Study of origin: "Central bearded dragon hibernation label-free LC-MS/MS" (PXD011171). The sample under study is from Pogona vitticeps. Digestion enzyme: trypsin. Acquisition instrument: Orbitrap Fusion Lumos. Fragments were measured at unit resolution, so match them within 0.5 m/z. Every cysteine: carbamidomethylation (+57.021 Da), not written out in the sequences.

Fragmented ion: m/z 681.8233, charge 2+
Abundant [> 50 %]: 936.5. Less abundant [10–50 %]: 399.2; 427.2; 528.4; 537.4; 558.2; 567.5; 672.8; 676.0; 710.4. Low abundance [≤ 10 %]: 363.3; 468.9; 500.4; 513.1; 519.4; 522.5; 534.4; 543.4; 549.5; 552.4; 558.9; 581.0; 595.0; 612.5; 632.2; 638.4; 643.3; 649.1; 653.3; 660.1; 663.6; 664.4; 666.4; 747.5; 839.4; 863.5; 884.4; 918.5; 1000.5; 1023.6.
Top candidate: SSDHPEPLHTSR
Confidence: 99%
Modifications: none; Elemental formula: C56H87N19O21; Error: -0.3 ppm; Explained intensity: 67%; Bonds covered: 7 of 11; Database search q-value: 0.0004; Protein match: Receptor-type tyrosine-protein phosphatase N2 (PTPRN2, A0ABM5GMW9); Protein's organism: Pogona vitticeps; Order not fixed by the main ion series: S2-D3, P7-L8, T10-R12
Peak assignments: y3 at 363.3, y4 at 500.4, y6 at 710.4, y7 at 839.4, y8 at 936.5, y8 2+ at 468.9, y9 2+ at 537.4, y11 2+ at 638.4, b4 at 427.2, b6 at 653.3, b8 at 863.5, b9 at 1000.5, y8-H2O at 918.5, y9-H2O 2+ at 528.4, a4 at 399.2, parent-H2O 2+ at 672.8